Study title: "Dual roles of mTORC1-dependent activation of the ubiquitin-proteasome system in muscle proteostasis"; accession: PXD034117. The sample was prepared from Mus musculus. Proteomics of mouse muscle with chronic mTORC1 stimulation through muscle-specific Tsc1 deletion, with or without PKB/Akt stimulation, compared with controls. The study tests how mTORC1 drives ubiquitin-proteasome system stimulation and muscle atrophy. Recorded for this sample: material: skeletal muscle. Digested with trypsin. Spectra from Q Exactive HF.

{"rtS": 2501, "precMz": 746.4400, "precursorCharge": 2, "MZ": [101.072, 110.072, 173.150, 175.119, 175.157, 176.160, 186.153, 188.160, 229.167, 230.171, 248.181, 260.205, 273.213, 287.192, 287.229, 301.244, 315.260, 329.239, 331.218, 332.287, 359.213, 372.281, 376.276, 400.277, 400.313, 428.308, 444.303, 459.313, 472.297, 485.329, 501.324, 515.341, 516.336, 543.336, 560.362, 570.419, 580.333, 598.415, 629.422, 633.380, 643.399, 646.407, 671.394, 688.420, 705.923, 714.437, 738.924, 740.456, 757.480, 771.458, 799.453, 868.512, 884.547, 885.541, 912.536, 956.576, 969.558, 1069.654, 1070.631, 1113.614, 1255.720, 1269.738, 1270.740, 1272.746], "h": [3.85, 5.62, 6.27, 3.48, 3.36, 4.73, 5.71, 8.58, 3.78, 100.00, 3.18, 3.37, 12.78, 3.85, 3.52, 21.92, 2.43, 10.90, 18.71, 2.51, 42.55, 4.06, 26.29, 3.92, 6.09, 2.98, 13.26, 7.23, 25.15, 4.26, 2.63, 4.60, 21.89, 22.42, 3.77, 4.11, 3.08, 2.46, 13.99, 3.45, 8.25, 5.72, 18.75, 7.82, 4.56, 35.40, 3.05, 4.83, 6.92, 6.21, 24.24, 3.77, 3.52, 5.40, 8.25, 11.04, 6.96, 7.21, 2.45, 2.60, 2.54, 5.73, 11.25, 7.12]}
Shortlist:
- (+229.16)-EIAQQLGM(+15.99)K(+229.16), 99%
Calculated monoisotopic mass: 1490.8532 Da | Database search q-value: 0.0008 | Protein's organism: Mus musculus | Residues the ladder does not order: none
Identified fragments:
* 101.072 = Imm-Q
* 230.171 = cleaved tag
* 331.218 = a1
* 359.213 = b1
* 376.276 = y1
* 444.303 = a2
* 459.313 = y2-CH4SO
* 472.297 = b2
* 515.341 = a3
* 516.336 = y3-CH4SO
* 543.336 = b3
* 580.333 = y3
* 629.422 = y4-CH4SO
* 643.399 = a4
* 671.394 = b4
* 714.437 = precursor-CH4SO^2
* 757.480 = y5-CH4SO
* 771.458 = a5
* 799.453 = b5
* 884.547 = a6
* 885.541 = y6-CH4SO
* 912.536 = b6
* 956.576 = y7-CH4SO
* 969.558 = b7
* 1069.654 = y8-CH4SO